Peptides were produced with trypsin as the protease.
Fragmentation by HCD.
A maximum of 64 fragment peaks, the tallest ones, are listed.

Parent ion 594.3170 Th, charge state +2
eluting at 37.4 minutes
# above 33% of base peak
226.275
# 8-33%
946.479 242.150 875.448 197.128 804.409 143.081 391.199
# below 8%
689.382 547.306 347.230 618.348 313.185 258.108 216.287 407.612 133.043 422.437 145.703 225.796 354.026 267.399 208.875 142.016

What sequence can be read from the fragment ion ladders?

The precursor m/z of 594.3170 at charge 2+ translates to a neutral mass of 1186.619 Da.

We read the y series from the C-terminus, starting from water plus a proton (19.018):
y(n) 347.230: +328.212 = a gap, not read here
y(n) 547.306: +200.076 = a gap that could be A + E
y(n) 618.348: +71.042 = A
y(n) 689.382: +71.034 = A
y(n) 804.409: +115.027 = D
y(n) 875.448: +71.039 = A
y(n) 946.479: +71.031 = A
The gap from the last y ion to the whole peptide (MH+) is 241.15, which corresponds to a gap that could be L/I + Q

b-ion series, N-terminus onward, starting at 1.007 (a proton):
b2 143.081: +142.074 = perhaps A + A
b3 242.150: +99.069 = V
b4 313.185: +71.035 = A

What the steps support is [gap 142.074]VAADAA[gap 200.076][gap 328.212]; they leave the rest open.

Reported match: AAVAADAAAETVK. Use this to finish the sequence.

The gap of 142.074 is AA, calculated 142.074.
The gap of 200.076 is AE, calculated 200.080.
The gap of 328.212 is TVK, calculated 328.211.
Its calculated mass is 1186.619 Da, and the precursor gives 1186.619.

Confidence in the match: almost certain
Marked peaks: 143.081 b2, 242.150 b3, 258.108 int AAD, 313.185 b4, 347.230 y3, 547.306 y5, 618.348 y6, 689.382 y7, 804.409 y8, 875.448 y9, 946.479 y10